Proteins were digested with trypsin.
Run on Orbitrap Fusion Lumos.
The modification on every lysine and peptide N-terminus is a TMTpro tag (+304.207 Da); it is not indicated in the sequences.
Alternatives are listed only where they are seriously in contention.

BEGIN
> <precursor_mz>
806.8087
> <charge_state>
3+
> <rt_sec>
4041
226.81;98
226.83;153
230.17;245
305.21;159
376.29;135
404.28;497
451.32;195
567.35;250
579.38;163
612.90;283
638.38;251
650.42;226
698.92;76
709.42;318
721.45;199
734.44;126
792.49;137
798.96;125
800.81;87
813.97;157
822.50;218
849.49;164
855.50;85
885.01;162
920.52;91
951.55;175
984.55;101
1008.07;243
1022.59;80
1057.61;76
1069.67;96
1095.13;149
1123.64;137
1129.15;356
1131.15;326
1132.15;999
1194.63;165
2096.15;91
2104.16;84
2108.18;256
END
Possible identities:
* VYAAIEAGDKAAAQK: confident
Modified residues: only the fixed ones
Monoisotopic mass: 2417.4100 Da
Precursor error: -2.4 ppm
Peak labels:
451.32: y1
579.38: y2
650.42: y3
721.45: y4
792.49: y5
612.90: y6++
698.92: y8++
734.44: y9++
798.96: y10++
855.50: y11++
1008.07: y14++
404.28: b1
567.35: b2
638.38: b3
709.42: b4
822.50: b5
951.55: b6
1022.59: b7
1194.63: b9
813.97: b10++
849.49: b11++
885.01: b12++
920.52: b13++
984.55: b14++
376.29: a1
800.81: precursor-H2O+++
305.21: cleaved tag